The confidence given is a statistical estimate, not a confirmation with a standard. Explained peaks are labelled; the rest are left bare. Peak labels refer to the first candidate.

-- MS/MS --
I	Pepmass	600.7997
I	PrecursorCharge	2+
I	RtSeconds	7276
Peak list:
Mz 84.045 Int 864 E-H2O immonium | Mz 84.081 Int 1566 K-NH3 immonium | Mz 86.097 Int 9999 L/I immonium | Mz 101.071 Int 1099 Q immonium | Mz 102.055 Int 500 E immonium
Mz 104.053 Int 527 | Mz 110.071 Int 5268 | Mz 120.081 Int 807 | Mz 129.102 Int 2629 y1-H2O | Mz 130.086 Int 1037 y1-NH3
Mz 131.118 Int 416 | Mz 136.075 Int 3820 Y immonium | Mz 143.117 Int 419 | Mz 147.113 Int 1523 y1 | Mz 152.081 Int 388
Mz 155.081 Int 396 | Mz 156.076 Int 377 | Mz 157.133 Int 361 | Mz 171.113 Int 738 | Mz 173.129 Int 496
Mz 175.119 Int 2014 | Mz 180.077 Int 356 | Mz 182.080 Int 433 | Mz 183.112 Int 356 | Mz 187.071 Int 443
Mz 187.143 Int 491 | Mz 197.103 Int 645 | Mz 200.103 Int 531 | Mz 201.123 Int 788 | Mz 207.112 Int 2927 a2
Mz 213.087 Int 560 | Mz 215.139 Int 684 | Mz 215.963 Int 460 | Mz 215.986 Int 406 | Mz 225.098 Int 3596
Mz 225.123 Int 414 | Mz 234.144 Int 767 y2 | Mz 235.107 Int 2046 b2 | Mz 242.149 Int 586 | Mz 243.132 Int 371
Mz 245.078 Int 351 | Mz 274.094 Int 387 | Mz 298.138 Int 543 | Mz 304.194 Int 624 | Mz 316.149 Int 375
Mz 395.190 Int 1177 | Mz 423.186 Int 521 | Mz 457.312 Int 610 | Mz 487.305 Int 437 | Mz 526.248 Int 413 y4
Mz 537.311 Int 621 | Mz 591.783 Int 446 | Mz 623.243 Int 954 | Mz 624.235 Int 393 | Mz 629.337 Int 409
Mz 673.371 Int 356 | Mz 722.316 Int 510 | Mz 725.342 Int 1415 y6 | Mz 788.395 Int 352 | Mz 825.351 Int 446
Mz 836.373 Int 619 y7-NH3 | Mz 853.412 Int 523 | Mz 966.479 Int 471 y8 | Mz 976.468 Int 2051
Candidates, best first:
- AYIQAQYESK (prob. 99%)
Molecular formula: C54H81N13O18; Monoisotopic mass: 1199.5823 Da; Precursor error: +2.2 ppm; Share of listed intensity explained: 47%; Cleavages seen: 5 of 9; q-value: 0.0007; Protein: Guanine nucleotide-binding protein G(o) subunit alpha (GNAO1, U3FYF4); Position in protein: 302-311; Precursor neutral mass: 1199.585 Da; Specificity: one end was not made by the enzyme; Order not fixed by the main ion series: A1-Y2, I3-Q4, A5-Q6, Y7-E8

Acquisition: The study's record names Callithrix jacchus and Mus musculus. Recorded for this sample: health: normal; time: adult; extract: postsynaptic density fraction. Enzyme: trypsin. The spectra come from Q Exactive HF-X, and fragmentation was by HCD.